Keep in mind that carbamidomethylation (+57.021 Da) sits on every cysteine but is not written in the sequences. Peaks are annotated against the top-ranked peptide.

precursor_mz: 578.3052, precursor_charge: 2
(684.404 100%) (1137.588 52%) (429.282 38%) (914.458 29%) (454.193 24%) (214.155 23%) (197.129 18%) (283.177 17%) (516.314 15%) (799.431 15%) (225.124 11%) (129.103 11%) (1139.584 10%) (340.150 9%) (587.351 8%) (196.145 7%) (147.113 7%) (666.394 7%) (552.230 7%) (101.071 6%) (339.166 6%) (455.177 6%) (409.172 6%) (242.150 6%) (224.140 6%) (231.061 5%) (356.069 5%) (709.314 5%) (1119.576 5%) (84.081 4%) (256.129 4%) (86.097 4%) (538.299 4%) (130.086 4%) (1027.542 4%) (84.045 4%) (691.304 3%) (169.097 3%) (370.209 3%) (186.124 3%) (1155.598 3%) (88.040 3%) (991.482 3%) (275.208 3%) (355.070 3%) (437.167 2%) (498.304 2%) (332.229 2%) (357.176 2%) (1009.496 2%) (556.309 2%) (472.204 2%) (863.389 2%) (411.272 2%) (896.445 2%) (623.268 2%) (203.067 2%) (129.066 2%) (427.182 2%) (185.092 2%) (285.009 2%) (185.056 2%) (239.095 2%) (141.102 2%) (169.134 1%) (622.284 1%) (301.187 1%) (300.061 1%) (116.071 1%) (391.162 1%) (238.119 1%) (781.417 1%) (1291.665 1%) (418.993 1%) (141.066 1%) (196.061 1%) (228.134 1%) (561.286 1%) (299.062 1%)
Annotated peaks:
147.113,y1 +K
275.208,y2 +K
332.229,y3 +G
429.282,y4 +P
516.314,y5 +S
587.351,y6 +A
684.404,y7 +P
799.431,y8 +D
914.458,y9 +D
1027.542,y10 +L
242.150,b2 +QL
357.176,b3 +D
472.204,b4 +D
1009.496,b10
129.103,y1-H2O
130.086,y1-NH3
411.272,y4-H2O
498.304,y5-H2O
666.394,y7-H2O
781.417,y8-H2O
896.445,y9-H2O
224.140,b2-H2O
225.124,b2-NH3
339.166,b3-H2O
340.150,b3-NH3
454.193,b4-H2O
455.177,b4-NH3
552.230,b5-NH3
622.284,b6-H2O
623.268,b6-NH3
709.314,b7-H2O
863.389,b9-H2O
991.482,b10-H2O
101.071,a1
214.155,a2
1155.598,precursor
141.102,internal PA-CO
169.097,internal PA
185.092,internal SP
186.124,internal GK
203.067,internal DD-CO
231.061,internal DD
238.119,internal PAS-H2O
256.129,internal PAS
283.177,internal PGK
370.209,internal SPGK
538.299,internal PASPGK
84.045,imm(Q-NH3)
84.081,imm(K-NH3)
86.097,imm(L/I)
88.040,imm(D)
Putative peptide: QLDDPASPGKK - 0.99
Modifications: none
Formula: C49H82N14O18
Theoretical neutral mass: 1154.5932 Da
Mass error: +2.3 ppm
Share of listed intensity explained: 76%
Bonds covered: 10 of 10
Source protein: YNCE-like beta-propeller domain-containing protein (NCAV_0415, A0A2K5APS5)
Measured neutral mass: 1154.596 Da
Order not fixed by the main ion series: none

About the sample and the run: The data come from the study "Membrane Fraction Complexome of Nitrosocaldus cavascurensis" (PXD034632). This sample is of Candidatus Nitrosocaldus cavascurensis origin. Experimental condition: material: cell membrane fraction; medium: freshwater medium with 1 mM ammonium chloride and 1 mM pyruvate; setting: bioreactor batch culture at 68 °C, pH 7.0; extract: n-dodecyl-beta-D-maltoside solubilized membrane proteins, blue-native PAGE gel bands. Protein cleavage by trypsin. The instrument used was Q Exactive HF. Where isotope peaks gave a fragment's charge, it was converted to its singly charged m/z.